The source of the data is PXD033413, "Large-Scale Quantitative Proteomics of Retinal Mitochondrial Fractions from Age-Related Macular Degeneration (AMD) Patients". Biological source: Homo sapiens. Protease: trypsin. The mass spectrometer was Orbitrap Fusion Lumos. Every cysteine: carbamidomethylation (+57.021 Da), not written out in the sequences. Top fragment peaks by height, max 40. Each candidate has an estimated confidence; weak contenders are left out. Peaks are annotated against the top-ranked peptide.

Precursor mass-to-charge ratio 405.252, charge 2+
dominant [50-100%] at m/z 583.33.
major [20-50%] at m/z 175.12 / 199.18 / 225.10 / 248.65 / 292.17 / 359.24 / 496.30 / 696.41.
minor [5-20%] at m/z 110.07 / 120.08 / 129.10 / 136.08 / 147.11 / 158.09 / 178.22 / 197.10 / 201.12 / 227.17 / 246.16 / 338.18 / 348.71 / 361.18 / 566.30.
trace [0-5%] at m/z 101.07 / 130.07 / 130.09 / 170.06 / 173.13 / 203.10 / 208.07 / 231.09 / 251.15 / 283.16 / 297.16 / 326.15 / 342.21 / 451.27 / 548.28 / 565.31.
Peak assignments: 110.07 (imm H), 158.09 (y1-NH3+), 173.13 (int(LS-CO)), 175.12 (y1+), 197.10 (int(SH-CO)), 199.18 (a2+), 201.12 (int(LS)), 225.10 (int(SH)), 227.17 (b2+), 246.16 (y2+), 248.65 (y4++), 251.15 (int(HL)), 283.16 (y5-H2O++), 292.17 (y5++), 338.18 (int(LSH)), 342.21 (y3-NH3+), 348.71 (y6++), 359.24 (y3+), 451.27 (b4+), 496.30 (y4+), 565.31 (y5-H2O+), 566.30 (y5-NH3+), 583.33 (y5+), 696.41 (y6+)
Matches: {"LLSHLAR": "very strong, 99%"}
Chemical formula: C36H64N12O9
Calculated monoisotopic mass: 808.4919 Da
Share of listed intensity explained: 83%
Source protein: Translocation protein SEC63 homolog (SEC63, Q9UGP8)
Protein's organism: Homo sapiens
Measured neutral mass: 808.489 Da
Peptide ends: one end was not made by the enzyme
Order not fixed by the main ion series: none